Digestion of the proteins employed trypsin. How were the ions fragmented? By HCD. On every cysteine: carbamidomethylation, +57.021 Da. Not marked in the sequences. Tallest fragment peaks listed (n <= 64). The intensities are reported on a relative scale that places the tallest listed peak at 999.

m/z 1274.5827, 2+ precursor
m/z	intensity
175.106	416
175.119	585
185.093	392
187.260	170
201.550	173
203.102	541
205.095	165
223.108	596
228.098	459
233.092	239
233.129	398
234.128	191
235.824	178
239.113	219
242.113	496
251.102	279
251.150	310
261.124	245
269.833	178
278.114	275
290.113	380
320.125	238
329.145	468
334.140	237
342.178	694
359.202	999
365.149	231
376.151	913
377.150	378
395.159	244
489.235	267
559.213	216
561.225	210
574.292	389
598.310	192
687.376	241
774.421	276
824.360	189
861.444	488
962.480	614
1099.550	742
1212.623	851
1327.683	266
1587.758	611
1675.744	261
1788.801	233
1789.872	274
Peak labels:
359.20	y3
376.15	int. PYD
1212.62	y11
1099.55	y10
342.18	y3-NH3
962.48	y9
1587.76	y14
223.11	int. SY-CO
175.12	y1
203.10	b2
242.11	b3-H2O
861.44	y8
329.15	b4-H2O
175.11	a2
233.13	int. PY-CO
185.09	b2-H2O
574.29	y5
251.15	int. IH
251.10	int. SY
774.42	y7
278.11	int. YGG
489.24	int. PYDI
1327.68	y12
261.12	int. PY
687.38	y6
233.09	int. SY-H2O
239.11	int. HT
Sequences that fit:
#1 TTGSYSYGGSPYDIHTSSLSQPSR 99%
Modified residues: none
Calculated monoisotopic mass: 2547.1514 Da
Precursor error: -0.2 ppm
Observed mass: 2547.151 Da
Residues whose order the peaks leave open: G3-S10, P11-Y12, S20-Q21, P22-S23